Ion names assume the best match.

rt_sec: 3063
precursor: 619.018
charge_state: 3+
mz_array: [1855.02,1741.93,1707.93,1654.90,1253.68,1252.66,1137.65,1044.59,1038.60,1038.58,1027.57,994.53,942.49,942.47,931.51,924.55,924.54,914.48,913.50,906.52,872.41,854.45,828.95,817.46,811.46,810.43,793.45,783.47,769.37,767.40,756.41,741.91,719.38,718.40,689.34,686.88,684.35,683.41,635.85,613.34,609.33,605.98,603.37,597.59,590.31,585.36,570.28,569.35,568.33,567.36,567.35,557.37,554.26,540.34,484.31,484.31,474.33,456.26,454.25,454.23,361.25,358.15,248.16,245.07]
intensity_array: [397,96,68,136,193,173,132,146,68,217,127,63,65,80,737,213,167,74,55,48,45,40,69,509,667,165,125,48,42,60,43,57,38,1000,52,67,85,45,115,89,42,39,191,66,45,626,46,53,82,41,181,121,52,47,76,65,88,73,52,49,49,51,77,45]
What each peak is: 248.16 y2, 474.33 y4, 603.37 y5, 718.40 y6, 817.46 y7, 931.51 y8, 1044.59 y9, 635.85 y11(2+), 484.31 b4, 585.36 b5, 811.46 b7, 924.54 b8, 1038.58 b9, 1137.65 b10, 913.50 y8-H2O, 914.48 y8-NH3, 1027.57 y9-NH3, 567.35 b5-H2O, 568.33 b5-NH3, 793.45 b7-H2O, 613.34 precursor-NH3(3+), 245.07 int. DE, 454.23 int. PEIN
Leading candidate: KIELTPEINVDEILTK
Reliability: 99%
Chemical formula: C83H143N19O28 | Monoisotopic mass: 1854.0350 Da | Bond coverage: 9 of 15 | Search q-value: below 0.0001 | Protein match: Phosphoglucosamine mutase (glmM, A0A3M7TDI4)

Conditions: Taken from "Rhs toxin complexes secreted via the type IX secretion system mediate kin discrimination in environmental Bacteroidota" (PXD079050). The sample derives from Chryseobacterium nematophagum. Experimental condition: material: culture supernatant (secreted proteins); time: overnight culture; extract: TCA precipitation. The proteins had been digested by trypsin. Measurements were performed with timsTOF HT as the instrument.